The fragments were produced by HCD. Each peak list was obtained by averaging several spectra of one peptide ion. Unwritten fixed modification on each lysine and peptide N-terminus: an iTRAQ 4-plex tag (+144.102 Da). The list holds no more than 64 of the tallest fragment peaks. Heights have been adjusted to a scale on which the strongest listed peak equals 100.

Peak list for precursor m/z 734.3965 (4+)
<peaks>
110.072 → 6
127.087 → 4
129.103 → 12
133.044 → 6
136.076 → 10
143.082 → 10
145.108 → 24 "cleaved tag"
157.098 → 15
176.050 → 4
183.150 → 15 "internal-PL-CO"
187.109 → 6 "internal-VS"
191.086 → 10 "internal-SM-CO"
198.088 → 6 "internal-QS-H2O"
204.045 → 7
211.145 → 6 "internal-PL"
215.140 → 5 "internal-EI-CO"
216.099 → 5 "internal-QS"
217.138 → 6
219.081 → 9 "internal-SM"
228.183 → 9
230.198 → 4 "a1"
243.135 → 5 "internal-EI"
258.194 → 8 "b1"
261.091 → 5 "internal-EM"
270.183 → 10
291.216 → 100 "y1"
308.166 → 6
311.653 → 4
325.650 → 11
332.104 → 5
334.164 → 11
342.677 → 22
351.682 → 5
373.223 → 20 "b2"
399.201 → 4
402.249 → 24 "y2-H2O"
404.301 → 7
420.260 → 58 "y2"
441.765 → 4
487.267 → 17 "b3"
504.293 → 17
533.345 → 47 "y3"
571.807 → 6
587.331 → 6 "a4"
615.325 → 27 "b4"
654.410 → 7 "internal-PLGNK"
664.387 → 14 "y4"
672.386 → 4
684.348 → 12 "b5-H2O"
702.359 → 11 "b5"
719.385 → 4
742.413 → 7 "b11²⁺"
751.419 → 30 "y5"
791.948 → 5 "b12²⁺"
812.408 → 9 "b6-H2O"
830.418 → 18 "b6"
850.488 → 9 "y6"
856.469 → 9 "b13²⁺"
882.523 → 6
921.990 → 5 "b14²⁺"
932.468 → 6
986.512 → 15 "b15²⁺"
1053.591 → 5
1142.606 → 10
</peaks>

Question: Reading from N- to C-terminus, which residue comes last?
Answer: Lysine, K.

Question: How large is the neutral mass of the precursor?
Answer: Take the m/z, subtract 1.00728, multiply what remains by 4, and you get 2933.557 Da.

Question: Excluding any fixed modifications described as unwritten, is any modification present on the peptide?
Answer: No reportable modification.

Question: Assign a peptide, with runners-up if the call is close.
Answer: IDNQSQPLGNKVEMEIVSMLEK
Conf.: 99%

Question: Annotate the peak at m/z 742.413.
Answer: At m/z 742.413 the ion is b11²⁺, which denotes the first 11 residues (IDNQSQPLGNK), charge 2+.

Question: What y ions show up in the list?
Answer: y1, y2, y3, y4, y5 and y6.